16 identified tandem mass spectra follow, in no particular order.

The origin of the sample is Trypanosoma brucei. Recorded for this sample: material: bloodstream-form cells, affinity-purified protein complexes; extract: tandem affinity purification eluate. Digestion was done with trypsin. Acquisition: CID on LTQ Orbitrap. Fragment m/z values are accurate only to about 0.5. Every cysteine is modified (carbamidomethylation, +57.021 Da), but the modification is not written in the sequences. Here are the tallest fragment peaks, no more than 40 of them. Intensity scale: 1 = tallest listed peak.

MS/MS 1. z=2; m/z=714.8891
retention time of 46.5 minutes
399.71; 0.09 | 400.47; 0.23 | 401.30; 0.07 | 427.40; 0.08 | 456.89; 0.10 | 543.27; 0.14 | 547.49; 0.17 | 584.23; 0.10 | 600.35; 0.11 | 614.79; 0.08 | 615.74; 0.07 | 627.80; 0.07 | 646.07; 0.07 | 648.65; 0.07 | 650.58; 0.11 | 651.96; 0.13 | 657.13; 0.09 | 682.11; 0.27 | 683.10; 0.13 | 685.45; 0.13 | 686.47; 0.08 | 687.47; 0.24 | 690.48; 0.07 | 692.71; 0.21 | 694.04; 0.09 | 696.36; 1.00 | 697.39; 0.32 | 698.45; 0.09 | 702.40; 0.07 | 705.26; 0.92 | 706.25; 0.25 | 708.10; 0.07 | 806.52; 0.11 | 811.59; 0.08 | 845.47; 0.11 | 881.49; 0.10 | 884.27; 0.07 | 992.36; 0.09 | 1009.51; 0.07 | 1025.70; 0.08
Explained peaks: 600.35 = y5; 687.47 = y6; 845.47 = y8; 584.23 = b5; 1025.70 = b10; 811.59 = b8-H2O
Assignment: VEEILSASPVWAK, 90%
Intensity explained: 11%

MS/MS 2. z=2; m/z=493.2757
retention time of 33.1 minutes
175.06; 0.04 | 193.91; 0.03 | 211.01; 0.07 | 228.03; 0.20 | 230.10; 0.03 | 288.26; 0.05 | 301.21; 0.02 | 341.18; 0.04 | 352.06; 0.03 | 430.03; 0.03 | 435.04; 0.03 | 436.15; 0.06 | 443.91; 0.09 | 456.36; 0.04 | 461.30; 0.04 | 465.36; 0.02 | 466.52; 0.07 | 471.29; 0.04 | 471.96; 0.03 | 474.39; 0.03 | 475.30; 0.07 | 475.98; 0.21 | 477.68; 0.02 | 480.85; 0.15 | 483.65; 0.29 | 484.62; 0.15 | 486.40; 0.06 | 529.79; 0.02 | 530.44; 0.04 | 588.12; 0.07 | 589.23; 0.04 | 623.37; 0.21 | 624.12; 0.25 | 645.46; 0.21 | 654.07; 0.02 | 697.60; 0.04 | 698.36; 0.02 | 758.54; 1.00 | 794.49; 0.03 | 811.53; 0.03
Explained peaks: 175.06 = y1; 288.26 = y2; 530.44 = y4; 645.46 = y5; 758.54 = y6; 443.91 = y7^2; 228.03 = b2; 341.18 = b3; 456.36 = b4; 811.53 = b7; 794.49 = b7-NH3
Assignment: VQLDNQLR, 99%
Intensity explained: 45%

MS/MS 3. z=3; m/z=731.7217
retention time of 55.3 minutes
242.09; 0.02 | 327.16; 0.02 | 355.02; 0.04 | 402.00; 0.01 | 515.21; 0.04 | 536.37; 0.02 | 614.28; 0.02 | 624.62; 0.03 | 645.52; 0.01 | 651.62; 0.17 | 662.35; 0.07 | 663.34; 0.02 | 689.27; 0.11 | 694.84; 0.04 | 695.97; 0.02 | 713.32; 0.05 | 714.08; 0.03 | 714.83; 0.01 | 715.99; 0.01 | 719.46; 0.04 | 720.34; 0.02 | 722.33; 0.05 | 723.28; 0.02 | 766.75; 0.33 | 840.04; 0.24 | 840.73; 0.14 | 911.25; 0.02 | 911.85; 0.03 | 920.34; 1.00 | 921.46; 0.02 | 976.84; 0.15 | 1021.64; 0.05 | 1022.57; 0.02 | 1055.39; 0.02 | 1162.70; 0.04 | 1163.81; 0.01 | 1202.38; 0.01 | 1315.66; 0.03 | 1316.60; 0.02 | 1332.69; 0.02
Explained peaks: 713.32 = y6; 694.84 = y12^2; 766.75 = y14^2; 840.04 = y15^2; 920.34 = y16^2; 976.84 = y17^2; 651.62 = y17^3; 689.27 = y18^3; 242.09 = b3; 355.02 = b4; 515.21 = b5; 662.35 = b6; 719.46 = b7; 327.16 = a4; 663.34 = b6 M+1; 720.34 = b7 M+1
Assignment: GALICFGSPFTLTDLTARPR, 90%
Intensity explained: 78%

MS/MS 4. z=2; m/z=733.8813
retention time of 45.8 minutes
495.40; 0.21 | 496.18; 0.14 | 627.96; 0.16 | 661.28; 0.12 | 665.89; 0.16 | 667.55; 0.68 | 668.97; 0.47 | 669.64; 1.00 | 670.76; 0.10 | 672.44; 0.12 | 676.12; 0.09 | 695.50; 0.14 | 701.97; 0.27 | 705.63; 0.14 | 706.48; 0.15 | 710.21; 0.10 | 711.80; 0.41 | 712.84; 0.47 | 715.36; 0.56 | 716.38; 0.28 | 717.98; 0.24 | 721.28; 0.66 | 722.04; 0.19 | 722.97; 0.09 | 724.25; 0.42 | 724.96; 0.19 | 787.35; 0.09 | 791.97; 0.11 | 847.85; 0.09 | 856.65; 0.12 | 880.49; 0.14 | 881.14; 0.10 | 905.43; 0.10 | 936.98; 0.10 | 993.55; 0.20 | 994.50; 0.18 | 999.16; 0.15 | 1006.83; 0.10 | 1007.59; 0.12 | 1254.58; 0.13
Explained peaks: 880.49 = y7; 1254.58 = y10; 627.96 = y10^2; 724.96 = precursor-H2O^2
Assignment: VLMENYESILQK, 90%
Intensity explained: 7%

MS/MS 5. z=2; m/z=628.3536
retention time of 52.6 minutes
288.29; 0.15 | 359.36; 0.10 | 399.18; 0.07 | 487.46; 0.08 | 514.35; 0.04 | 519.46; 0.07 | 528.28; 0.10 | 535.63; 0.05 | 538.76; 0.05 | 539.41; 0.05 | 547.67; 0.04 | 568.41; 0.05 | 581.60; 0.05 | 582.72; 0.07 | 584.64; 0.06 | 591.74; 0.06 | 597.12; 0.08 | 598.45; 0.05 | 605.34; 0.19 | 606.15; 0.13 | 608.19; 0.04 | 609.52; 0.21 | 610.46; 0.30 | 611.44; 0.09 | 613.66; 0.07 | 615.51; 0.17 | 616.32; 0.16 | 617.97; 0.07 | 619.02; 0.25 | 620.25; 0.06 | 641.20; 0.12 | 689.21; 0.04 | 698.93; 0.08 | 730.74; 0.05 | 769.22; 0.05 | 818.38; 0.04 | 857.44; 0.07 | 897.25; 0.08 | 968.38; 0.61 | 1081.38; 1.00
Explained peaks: 288.29 = y2; 359.36 = y3; 487.46 = y4; 615.51 = y5; 857.44 = y7; 399.18 = b4; 528.28 = b5; 641.20 = b6; 769.22 = b7; 897.25 = b8; 968.38 = b9; 1081.38 = b10
Assignment: [Acetyl]-ATIAELQQAIR, 99%
Intensity explained: 51%

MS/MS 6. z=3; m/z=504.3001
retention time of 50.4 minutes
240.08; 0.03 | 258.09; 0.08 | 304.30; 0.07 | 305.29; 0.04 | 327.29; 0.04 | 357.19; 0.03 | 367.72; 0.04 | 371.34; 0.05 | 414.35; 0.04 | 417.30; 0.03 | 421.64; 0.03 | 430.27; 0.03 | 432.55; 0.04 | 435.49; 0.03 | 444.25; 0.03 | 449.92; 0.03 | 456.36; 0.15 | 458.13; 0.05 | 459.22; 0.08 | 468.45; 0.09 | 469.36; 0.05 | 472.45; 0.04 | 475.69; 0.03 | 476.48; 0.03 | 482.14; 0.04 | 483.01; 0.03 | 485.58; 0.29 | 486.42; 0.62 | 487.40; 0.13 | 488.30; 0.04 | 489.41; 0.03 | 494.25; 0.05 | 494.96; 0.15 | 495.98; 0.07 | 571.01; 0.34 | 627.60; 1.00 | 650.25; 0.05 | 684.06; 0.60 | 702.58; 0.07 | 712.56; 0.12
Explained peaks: 414.35 = y8^2; 449.92 = y9^2; 571.01 = y11^2; 627.60 = y12^2; 684.06 = y13^2; 456.36 = y13^3; 712.56 = y14^2; 258.09 = b3; 240.08 = b3-H2O; 468.45 = b10-H2O^2
Assignment: SGLLELAGLVEGKPK, 90%
Intensity explained: 52%

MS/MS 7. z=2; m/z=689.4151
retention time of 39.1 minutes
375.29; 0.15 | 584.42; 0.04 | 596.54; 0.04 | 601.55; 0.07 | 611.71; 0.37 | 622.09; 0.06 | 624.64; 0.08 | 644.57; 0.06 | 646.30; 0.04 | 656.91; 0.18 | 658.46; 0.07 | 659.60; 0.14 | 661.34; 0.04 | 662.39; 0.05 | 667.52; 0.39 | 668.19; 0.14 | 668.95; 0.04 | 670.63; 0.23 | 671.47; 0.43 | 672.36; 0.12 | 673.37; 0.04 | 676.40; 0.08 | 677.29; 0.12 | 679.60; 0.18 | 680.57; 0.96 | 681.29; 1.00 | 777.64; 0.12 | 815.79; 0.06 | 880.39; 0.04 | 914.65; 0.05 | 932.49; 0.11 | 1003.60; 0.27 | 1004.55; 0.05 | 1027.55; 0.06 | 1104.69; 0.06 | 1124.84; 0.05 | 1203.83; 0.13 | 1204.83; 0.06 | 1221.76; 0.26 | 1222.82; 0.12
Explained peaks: 375.29 = y3; 601.55 = y5; 914.65 = y8; 1027.55 = y9; 1124.84 = y10; 1221.76 = y11; 611.71 = y11^2; 676.40 = b6; 777.64 = b7; 1003.60 = b9; 1104.69 = b10; 1203.83 = b11; 584.42 = y5-NH3; 658.46 = b6-H2O; 659.60 = b6-NH3; 680.57 = precursor-H2O^2; 681.29 = precursor-NH3^2; 1004.55 = b9 M+1; 1222.82 = y11 M+1
Assignment: RPPIVITPETVR, 99%
Intensity explained: 62%

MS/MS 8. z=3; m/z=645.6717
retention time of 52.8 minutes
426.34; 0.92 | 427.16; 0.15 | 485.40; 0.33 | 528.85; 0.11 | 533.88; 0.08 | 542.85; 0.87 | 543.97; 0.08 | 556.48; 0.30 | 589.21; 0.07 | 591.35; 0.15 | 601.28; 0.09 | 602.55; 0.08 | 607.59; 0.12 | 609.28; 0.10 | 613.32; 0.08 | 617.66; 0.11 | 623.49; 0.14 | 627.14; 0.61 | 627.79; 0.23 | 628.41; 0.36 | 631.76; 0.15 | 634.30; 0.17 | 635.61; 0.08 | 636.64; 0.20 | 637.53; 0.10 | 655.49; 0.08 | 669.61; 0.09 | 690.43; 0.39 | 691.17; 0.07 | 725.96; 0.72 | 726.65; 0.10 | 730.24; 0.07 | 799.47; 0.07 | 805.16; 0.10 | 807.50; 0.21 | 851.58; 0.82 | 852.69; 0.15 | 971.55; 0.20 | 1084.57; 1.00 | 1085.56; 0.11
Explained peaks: 485.40 = y3; 556.48 = y4; 655.49 = y5; 851.58 = y7; 426.34 = y7^2; 971.55 = b8; 1084.57 = b9; 542.85 = b9^2; 591.35 = b10^2; 690.43 = b12^2; 725.96 = b13^2; 807.50 = b14^2; 533.88 = b9-H2O^2; 852.69 = y7 M+1; 1085.56 = b9 M+1
Assignment: LLHYDAEELPVVAYFR, 90%
Intensity explained: 64%

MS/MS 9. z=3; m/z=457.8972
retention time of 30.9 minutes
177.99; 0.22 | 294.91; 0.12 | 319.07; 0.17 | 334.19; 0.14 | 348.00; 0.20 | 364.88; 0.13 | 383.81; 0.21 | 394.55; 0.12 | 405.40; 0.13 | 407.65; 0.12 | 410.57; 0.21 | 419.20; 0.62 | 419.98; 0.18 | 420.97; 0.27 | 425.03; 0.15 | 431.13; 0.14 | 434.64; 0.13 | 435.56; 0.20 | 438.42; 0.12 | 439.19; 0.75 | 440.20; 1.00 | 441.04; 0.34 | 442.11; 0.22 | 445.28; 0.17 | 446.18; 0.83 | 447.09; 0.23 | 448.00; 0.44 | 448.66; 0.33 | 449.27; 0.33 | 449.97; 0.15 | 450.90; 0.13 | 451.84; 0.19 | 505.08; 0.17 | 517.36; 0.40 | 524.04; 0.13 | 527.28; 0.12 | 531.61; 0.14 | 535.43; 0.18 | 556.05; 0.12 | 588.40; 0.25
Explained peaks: 383.81 = b7^2; 419.20 = y8^2 or b8^2; 517.36 = b5-H2O or y5-H2O; 535.43 = y5 or b5
Assignment: NGHLLCAAATSTR, 85%
Intensity explained: 14%

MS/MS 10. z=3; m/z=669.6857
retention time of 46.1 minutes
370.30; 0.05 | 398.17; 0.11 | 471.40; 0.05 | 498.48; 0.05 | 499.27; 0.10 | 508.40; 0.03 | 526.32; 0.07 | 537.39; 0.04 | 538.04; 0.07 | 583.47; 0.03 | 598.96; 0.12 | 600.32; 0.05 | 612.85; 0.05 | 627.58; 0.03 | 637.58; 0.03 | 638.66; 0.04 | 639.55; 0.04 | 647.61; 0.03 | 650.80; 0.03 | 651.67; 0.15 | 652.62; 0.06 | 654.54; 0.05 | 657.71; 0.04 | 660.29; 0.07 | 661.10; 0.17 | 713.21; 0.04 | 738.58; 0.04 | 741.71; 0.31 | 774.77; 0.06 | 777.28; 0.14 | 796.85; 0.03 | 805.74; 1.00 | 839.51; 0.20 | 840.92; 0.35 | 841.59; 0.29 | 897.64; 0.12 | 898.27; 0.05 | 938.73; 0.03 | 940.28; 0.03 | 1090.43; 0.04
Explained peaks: 777.28 = y14^2; 805.74 = y15^2; 840.92 = y16^2; 897.64 = y17^2; 598.96 = y17^3; 398.17 = b5; 583.47 = b8; 741.71 = y13^2 or b16^2
Assignment: GGVLAGAGSFEVALHDHLTR, 90%
Intensity explained: 51%

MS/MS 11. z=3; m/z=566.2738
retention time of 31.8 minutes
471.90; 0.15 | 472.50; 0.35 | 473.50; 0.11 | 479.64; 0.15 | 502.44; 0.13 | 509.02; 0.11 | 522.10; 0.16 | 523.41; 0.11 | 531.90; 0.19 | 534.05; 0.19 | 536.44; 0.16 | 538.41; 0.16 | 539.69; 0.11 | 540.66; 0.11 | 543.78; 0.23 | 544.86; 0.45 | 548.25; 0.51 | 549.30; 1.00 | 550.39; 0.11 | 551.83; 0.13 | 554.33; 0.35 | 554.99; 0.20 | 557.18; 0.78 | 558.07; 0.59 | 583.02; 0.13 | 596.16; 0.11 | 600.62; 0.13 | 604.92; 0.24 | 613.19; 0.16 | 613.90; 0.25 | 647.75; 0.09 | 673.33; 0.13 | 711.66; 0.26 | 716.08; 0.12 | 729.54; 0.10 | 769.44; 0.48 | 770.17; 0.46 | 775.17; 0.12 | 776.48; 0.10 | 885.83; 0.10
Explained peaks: 472.50 = y4; 479.64 = y9^2; 549.30 = b9^2; 600.62 = y6 or y11^2; 473.50 = y4 M+1
Assignment: IHSCEIDNQGAPISR, 90%
Intensity explained: 18%

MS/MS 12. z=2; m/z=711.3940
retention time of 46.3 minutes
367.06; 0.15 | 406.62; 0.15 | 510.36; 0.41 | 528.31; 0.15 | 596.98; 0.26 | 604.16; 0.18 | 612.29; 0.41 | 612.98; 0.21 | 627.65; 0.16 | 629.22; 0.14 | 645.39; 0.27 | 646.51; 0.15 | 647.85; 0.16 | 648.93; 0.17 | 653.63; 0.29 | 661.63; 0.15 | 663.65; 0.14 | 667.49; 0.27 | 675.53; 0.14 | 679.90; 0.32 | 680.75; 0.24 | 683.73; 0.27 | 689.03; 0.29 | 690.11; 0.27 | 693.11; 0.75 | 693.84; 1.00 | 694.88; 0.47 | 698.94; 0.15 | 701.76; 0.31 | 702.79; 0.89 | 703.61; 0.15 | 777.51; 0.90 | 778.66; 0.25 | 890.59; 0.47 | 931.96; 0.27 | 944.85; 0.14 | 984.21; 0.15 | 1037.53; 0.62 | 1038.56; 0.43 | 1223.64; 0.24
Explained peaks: 510.36 = y4; 777.51 = y7; 890.59 = y8; 1037.53 = y9; 1223.64 = y11; 612.29 = y11^2; 645.39 = b6; 702.79 = precursor-H2O^2; 778.66 = y7 M+1; 1038.56 = y9 M+1
Assignment: VVSVM[Oxidation]LPAVYTAR, 99%
Intensity explained: 39%

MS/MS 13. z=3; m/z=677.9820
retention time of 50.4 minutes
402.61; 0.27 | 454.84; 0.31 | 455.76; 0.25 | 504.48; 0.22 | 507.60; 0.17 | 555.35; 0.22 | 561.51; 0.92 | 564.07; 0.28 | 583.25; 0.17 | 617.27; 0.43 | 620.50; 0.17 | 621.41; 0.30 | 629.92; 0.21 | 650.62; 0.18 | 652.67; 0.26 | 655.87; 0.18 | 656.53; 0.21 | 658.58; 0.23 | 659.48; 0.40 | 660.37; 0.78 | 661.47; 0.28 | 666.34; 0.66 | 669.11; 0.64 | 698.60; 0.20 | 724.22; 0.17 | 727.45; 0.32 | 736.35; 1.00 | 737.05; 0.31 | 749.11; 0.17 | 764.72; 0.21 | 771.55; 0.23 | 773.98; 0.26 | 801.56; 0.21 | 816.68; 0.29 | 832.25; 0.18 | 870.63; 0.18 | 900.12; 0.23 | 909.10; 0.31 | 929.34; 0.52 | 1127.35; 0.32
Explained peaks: 660.37 = y6; 909.10 = y16^2; 507.60 = b9^2; 1127.35 = b10; 564.07 = b10^2; 629.92 = b11^2; 736.35 = b13^2; 764.72 = b14^2; 929.34 = b17^2; 555.35 = b10-H2O^2; 727.45 = b13-H2O^2; 661.47 = y6 M+1
Assignment: NTYGTGCFLLMNVGEEAR, 90%
Intensity explained: 36%

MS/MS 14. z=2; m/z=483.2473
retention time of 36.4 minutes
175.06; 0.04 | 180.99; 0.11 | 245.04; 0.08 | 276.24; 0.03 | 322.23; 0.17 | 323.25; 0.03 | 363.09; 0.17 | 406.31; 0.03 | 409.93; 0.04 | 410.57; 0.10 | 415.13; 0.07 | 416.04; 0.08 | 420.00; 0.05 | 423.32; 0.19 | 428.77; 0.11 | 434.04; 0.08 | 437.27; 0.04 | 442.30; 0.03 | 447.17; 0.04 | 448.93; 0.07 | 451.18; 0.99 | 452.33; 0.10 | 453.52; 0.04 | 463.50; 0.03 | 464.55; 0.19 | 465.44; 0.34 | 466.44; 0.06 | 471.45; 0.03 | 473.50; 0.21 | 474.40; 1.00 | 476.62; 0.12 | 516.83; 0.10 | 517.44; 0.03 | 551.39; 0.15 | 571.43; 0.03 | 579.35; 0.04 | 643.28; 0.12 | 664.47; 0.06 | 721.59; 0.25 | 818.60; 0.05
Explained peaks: 175.06 = y1; 276.24 = y2; 423.32 = y3; 551.39 = y4; 664.47 = y5; 721.59 = y6; 818.60 = y7; 409.93 = y7^2; 245.04 = b2; 415.13 = b4; 406.31 = y3-NH3; 474.40 = precursor-H2O^2
Assignment: M[Oxidation]PGLQFTR, 99%
Intensity explained: 36%

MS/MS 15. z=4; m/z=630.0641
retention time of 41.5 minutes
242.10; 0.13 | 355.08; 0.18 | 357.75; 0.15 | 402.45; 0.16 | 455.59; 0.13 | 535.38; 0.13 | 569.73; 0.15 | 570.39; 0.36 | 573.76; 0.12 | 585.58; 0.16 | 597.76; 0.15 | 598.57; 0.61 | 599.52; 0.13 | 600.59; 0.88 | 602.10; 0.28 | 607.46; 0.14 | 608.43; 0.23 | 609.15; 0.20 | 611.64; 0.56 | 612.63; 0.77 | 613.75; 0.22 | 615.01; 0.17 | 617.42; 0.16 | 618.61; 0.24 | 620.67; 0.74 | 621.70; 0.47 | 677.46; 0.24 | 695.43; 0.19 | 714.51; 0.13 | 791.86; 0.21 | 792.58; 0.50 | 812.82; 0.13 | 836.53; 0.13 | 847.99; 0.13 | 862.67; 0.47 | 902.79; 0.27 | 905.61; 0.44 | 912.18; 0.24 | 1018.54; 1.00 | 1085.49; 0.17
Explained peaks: 535.38 = y4; 695.43 = y5; 902.79 = y15^2; 602.10 = y15^3; 714.51 = b6; 357.75 = b6^2; 812.82 = b14^2; 862.67 = b15^2; 912.18 = b16^2; 608.43 = b16^3
Assignment: SRHGYLPVLNDKDEVVCLCSR, 90%
Intensity explained: 19%

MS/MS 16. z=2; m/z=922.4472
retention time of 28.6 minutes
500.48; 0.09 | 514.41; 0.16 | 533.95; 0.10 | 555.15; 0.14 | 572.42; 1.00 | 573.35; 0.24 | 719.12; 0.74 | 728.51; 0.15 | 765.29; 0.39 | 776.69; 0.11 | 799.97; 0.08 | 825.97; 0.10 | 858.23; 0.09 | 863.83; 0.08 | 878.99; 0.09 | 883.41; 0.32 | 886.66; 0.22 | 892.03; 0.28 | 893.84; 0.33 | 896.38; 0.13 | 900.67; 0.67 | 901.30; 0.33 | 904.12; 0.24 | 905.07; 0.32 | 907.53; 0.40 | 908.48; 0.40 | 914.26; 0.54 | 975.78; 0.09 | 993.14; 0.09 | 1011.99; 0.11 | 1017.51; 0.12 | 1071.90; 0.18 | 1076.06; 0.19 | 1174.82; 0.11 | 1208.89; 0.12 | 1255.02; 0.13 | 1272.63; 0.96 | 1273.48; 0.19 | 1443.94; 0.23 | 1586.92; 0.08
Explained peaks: 719.12 = y7; 1272.63 = y12; 765.29 = y15^2; 1586.92 = y16; 572.42 = b6; 555.15 = b6-NH3; 896.38 = b9-H2O; 573.35 = b6 M+1; 1273.48 = y12 M+1
Assignment: TRGAADVNENPTSSATPR, 90%
Intensity explained: 37%